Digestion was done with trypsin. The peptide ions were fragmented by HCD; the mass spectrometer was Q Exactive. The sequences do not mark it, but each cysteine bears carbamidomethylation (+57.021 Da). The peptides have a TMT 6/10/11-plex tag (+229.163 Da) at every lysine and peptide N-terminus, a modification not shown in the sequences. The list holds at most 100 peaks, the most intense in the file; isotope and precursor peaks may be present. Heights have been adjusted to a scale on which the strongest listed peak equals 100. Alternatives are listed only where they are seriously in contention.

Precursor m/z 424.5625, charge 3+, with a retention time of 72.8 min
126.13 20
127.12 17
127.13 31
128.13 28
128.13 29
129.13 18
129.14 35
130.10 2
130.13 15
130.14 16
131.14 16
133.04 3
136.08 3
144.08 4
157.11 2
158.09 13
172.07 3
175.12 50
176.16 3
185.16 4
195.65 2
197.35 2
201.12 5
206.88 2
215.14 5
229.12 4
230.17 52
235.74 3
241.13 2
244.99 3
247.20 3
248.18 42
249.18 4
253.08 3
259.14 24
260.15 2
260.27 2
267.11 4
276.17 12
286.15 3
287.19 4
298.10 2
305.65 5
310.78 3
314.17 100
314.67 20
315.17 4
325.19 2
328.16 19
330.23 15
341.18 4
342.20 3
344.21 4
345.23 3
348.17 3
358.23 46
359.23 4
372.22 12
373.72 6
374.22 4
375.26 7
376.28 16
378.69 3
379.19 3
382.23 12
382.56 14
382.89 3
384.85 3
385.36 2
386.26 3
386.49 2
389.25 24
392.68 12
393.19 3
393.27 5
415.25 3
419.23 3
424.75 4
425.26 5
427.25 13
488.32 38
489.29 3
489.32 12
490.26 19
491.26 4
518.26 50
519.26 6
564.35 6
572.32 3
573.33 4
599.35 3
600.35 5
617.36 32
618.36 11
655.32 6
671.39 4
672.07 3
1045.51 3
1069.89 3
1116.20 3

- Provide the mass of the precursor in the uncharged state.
  (m/z − 1.00728) × 3 = 1270.666 Da.

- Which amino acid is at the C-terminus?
  The residue is arginine (R).

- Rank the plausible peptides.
  1. QCHEVLTR	99%

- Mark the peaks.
  175.12  y1
276.17  y2
389.25  y3
488.32  y4
617.36  y5
358.23  b1
518.26  b2
655.32  b3
328.16  b3 2+
392.68  b4 2+
157.11  y1-H2O
158.09  y1-NH3
259.14  y2-NH3
372.22  y3-NH3
599.35  y5-H2O
330.23  a1
490.26  a2
201.12  internal-EV-CO
215.14  internal-LT
229.12  internal-EV
267.11  internal-HE
298.10  internal-CH
342.20  internal-EVL
133.04  imm C(cam)
230.17  whole tag
126.13  reporter ion
127.12  reporter ion
127.13  reporter ion
128.13  reporter ion
128.13  reporter ion
129.13  reporter ion
129.14  reporter ion
130.13  reporter ion
130.14  reporter ion
131.14  reporter ion
260.15  y2-NH3 isotope
359.23  b1 isotope
393.19  b4 2+ isotope
489.32  y4 isotope
491.26  a2 isotope
519.26  b2 isotope
618.36  y5 isotope

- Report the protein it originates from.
  Abscission/NoCut checkpoint regulator (ZFYVE19, Q96K21), residues 127 to 134.

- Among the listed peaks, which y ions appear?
  y1, y2, y3, y4 and y5.

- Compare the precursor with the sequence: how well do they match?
  By calculation the m/z is 424.5624, which means an error of +0.1 ppm.

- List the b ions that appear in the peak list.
  b1, b2, b3 and b4.